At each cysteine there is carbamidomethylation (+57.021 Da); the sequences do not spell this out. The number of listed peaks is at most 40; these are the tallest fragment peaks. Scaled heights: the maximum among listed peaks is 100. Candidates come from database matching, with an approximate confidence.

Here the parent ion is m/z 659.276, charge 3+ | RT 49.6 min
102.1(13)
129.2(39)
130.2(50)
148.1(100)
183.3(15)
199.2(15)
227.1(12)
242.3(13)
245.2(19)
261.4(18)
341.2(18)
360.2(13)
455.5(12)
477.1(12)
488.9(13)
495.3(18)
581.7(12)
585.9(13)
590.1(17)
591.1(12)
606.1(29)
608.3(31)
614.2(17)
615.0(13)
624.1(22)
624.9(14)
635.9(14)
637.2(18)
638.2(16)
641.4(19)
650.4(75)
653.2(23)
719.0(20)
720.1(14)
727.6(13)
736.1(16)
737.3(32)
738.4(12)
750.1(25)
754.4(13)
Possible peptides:
#1 EIHDLEQTNM[Oxidation]EDEDIE, 0.90
Mods: oxidation on M10; Molecular formula: C79H122N20O37S; Share of listed intensity explained: 33%; Backbone bonds with an ion: 6 of 15; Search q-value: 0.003
Fragment assignments: y1 at 148.1, y2 at 261.4, b4 at 495.3, b5 at 608.3, b6 at 737.3, b10++ at 614.2, y1-H2O at 130.2, a1 at 102.1, b6 iso1 at 738.4

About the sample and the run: The sample was taken from Mus musculus. The sample: material: retina; genotype: RhoP23H/WT heterozygous; health: retinitis pigmentosa model (autosomal dominant). The digest was prepared with trypsin. Measured on Orbitrap Fusion Lumos (HCD). Fragments were measured at unit resolution, so match them within 0.5 m/z.